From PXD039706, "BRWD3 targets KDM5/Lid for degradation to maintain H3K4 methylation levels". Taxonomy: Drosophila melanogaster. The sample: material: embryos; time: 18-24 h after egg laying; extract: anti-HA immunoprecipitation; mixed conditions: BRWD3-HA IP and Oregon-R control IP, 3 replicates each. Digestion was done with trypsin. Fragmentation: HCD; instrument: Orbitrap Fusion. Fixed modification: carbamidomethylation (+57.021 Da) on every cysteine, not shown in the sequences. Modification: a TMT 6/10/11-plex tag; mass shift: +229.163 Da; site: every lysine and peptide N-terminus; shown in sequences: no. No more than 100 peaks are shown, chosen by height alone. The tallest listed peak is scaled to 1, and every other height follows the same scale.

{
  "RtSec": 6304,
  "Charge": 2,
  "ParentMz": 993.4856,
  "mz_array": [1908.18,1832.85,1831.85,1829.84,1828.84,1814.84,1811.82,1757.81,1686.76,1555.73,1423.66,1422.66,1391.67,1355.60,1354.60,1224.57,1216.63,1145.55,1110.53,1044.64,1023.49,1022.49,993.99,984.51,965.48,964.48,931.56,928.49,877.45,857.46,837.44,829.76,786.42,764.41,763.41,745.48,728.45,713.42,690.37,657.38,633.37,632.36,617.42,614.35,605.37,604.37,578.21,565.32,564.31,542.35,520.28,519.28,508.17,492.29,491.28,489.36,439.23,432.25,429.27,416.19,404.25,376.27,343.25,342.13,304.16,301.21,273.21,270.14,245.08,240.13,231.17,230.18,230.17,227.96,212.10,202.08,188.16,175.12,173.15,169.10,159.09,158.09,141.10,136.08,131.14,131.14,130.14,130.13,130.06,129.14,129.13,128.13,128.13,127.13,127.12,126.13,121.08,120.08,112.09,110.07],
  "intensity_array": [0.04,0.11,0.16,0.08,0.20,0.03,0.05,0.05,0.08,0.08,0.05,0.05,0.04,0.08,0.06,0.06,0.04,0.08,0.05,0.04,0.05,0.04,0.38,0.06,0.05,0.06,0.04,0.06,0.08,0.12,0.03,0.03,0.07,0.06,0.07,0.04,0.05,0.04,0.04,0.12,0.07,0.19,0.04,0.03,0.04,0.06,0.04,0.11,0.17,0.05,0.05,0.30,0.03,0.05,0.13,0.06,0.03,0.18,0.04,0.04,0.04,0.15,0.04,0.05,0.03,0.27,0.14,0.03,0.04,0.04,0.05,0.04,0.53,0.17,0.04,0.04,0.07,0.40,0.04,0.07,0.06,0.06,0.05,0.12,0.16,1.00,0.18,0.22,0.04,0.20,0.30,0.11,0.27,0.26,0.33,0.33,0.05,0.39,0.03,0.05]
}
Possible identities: {"AMSIMNSFVN(-nh3)DIFER": "70%"}
Neutral mass: 1984.957 Da
Assigned peaks:
y1 175.12
y2 304.16
y4 564.31
y8 1022.49
y11 1354.60
b1 301.21
b2 432.25
b3 519.28
b4 632.36
b5 763.41
b6 877.45
b7 964.48
b11 1422.66
y1-NH3 158.09
b4-H2O 614.35
a1 273.21
a2 404.25
a3 491.28
a4 604.37
immonium R-NH3 112.09
immonium F 120.08
tag ion 230.17
reporter ion 126.13
reporter ion 127.12
reporter ion 127.13
reporter ion 128.13
reporter ion 128.13
reporter ion 129.13
reporter ion 129.14
reporter ion 130.13
reporter ion 130.14
reporter ion 131.14
reporter ion 131.14
immonium F iso1 121.08
tag ion iso1 231.17
a3 iso1 492.29
b3 iso1 520.28
y4 iso1 565.32
a4 iso1 605.37
b4 iso1 633.37
b5 iso1 764.41
b7 iso1 965.48
y8 iso1 1023.49
y11 iso1 1355.60
b11 iso1 1423.66